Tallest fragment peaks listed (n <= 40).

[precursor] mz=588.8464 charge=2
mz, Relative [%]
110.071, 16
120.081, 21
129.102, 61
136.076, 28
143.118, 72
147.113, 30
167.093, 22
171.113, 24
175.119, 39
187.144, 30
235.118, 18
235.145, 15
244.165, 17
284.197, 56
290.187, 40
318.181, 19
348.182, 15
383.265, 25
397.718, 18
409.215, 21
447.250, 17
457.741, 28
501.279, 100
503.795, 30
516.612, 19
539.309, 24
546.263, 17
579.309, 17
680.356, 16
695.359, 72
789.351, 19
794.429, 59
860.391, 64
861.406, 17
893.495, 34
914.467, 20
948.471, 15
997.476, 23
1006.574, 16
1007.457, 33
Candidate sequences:
1. VALVVH[Carbamidomethyl]PGTAR [fairly confident]
Calculated mass: 1175.6775 Da
Precursor error: +0.6 ppm
Share of listed intensity explained: 50%
Backbone bonds with an ion: 7 of 10
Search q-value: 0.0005
Protein: Syntaxin-4 (STX4, Q12846)
Taxon: Homo sapiens
Assignments: 175.12 is y1 | 501.28 is y5 | 695.36 is y6 | 348.18 is y6(2+) | 794.43 is y7 | 397.72 is y7(2+) | 893.50 is y8 | 447.25 is y8(2+) | 1006.57 is y9 | 503.80 is y9(2+) | 539.31 is y10(2+) | 171.11 is b2 | 284.20 is b3 | 383.27 is b4 | 143.12 is a2 | 110.07 is Imm-H

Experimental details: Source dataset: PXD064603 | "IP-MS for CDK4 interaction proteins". Organism: Homo sapiens. Peptides were produced with trypsin as the protease. Precursors were fragmented using HCD; instrument: Orbitrap Fusion Lumos.